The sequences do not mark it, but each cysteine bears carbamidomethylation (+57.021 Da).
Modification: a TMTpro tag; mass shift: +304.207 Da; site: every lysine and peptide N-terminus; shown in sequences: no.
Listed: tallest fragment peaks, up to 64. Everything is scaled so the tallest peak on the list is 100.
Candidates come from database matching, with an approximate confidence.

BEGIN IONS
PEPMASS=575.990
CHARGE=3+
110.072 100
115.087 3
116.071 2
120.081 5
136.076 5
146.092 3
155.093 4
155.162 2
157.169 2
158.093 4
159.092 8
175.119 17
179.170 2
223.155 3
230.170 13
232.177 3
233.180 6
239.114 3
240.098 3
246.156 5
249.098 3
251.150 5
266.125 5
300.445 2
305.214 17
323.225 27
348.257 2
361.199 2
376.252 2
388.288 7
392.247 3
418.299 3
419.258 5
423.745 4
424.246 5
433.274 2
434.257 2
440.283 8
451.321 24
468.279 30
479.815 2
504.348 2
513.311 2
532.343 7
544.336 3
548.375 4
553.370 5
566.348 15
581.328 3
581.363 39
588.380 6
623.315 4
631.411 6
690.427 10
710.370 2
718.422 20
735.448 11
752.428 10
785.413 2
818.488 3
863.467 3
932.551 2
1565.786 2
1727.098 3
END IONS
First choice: YLHQQWDK
Estimated confidence: 0.99
Modified residues: only the fixed ones
Theoretical neutral mass: 1724.9495 Da
Share of listed intensity explained: 60%
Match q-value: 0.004
Protein: DET1- and DDB1-associated protein 1 (DDA1, Q9BW61)
Position in protein: 58-65
Taxon: Homo sapiens
Residues whose order the peaks leave open: none
Assigned peaks: 110.07 is Imm-H | 136.08 is Imm-Y | 159.09 is Imm-W | 223.16 is internal-LH-CO | 251.15 is internal-LH | 266.13 is internal-HQ | 305.21 is tag ion | 423.75 is b4^2 | 440.28 is a1 | 451.32 is y1 | 468.28 is b1 | 553.37 is a2 | 566.35 is y2 | 581.36 is b2 | 690.43 is a3 | 718.42 is b3 | 752.43 is y3 | 863.47 is y4-NH3

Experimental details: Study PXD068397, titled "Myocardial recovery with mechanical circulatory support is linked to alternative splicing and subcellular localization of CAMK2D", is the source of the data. Sample origin: Homo sapiens. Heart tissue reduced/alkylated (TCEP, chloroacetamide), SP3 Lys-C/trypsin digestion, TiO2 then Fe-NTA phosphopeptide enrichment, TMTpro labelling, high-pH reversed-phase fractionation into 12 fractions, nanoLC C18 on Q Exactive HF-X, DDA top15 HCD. Proteolysis: trypsin. Tandem mass spectra were obtained on Q Exactive HF-X. Fragment m/z values are singly charged equivalents where a charge could be assigned, and as recorded otherwise.